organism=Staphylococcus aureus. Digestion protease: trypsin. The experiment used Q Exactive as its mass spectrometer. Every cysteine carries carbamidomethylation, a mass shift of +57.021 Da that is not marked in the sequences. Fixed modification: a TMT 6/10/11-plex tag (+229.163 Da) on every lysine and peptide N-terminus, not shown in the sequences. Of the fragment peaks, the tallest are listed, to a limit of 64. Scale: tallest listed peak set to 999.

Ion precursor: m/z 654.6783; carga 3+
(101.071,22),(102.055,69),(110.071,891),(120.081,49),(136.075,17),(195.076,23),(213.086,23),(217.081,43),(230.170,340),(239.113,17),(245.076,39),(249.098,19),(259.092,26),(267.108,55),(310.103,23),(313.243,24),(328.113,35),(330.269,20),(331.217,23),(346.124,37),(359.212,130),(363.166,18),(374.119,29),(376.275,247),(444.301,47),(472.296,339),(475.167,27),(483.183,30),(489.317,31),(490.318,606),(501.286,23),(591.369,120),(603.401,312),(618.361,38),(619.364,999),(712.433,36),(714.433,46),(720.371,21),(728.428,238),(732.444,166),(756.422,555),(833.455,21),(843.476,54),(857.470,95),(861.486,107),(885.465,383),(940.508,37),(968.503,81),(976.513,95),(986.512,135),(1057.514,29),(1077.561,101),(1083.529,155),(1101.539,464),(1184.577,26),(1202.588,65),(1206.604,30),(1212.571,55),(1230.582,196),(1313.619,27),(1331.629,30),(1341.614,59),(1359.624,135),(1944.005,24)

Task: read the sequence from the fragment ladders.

The 3+ precursor at m/z 654.6783 corresponds to a neutral mass of 1961.013 Da.

y ladder from the C-terminus, baseline water + proton = 19.018:
y1 376.275: +357.257 = K(+229.16)
y2 490.318: +114.043 = N
y3 603.401: +113.083 = L/I
y4 732.444: +129.043 = E
y5 861.486: +129.042 = E
y6 976.513: +115.027 = D
y7 1077.561: +101.048 = T
y8 1206.604: +129.043 = E
Last y ion to MH+: 755.42 = a gap of unknown composition

b ladder as read from the N-terminus, with a proton (1.007) as the base:
b1 359.212: +358.205 = E with the terminal +229.16
b2 472.296: +113.084 = L/I
b3 619.364: +147.068 = F
b4 756.422: +137.058 = H
b5 885.465: +129.043 = E
b6 986.512: +101.047 = T
b7 1101.539: +115.027 = D
b8 1230.582: +129.043 = E
b9 1359.624: +129.042 = E
The last b ion falls 584.39 short of MH+ minus water, which corresponds to a gap of unknown composition

It matches ELFHETDEEINK, which is 1961.015 Da by calculation. The ladders do not distinguish L from I.

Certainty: confident
Peak labels:
ion	m/z
b3	619.364
Imm-H	110.071
y2	490.318
b4	756.422
b7	1101.539
b5	885.465
intact tag	230.170
b2	472.296
y3	603.401
y1	376.275
a4	728.428
b8	1230.582
y4	732.444
b7-18	1083.529
b6	986.512
b9	1359.624
b1	359.212
a3	591.369
y5	861.486
y7	1077.561
a5	857.470
y6	976.513
b6-18	968.503
Imm-E	102.055
a8	1202.588
b9-18	1341.614
internal HE	267.108
b8-18	1212.571
y5-18	843.476
Imm-F	120.081
a2	444.301
y4-18	714.433
internal TD	217.081
internal DE	245.076
internal ETD	346.124
internal ETD-18	328.113
a9	1331.629
internal HETD	483.183
y8	1206.604
internal DEE	374.119
internal ETDE	475.167
internal EE	259.092
a1	331.217
internal HE-18	249.098
internal HE-28	239.113